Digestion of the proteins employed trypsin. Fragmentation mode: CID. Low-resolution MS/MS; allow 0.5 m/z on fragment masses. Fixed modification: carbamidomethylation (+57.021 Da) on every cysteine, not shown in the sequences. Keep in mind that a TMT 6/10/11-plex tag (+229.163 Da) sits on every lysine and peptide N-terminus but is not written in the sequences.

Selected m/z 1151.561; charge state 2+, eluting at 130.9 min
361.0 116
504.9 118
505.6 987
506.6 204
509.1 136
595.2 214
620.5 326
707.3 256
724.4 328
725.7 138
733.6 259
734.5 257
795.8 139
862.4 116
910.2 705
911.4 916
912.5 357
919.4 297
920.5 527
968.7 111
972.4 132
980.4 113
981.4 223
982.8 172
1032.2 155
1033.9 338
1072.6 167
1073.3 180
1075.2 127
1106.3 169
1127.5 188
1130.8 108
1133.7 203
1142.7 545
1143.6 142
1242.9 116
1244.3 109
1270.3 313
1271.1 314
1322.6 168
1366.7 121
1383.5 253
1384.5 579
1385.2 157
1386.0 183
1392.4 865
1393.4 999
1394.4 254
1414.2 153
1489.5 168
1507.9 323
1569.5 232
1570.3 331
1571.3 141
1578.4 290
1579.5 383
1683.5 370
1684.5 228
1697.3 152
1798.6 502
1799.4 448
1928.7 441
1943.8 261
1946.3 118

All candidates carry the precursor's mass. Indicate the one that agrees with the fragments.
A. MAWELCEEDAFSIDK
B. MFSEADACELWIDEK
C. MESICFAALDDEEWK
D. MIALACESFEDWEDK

B, i.e. MFSEADACELWIDEK.

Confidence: very strong
Fragment matches:
b1	361.0
y2	505.6
y2 isotope	506.6
b3	595.2
y3	620.5
b4	724.4
y4	733.6
b6	910.2
y5	919.4
b7	981.4
precursor-H2O++	1142.7
b9	1270.3
b10	1383.5
y9	1392.4
y10	1507.9
b11	1569.5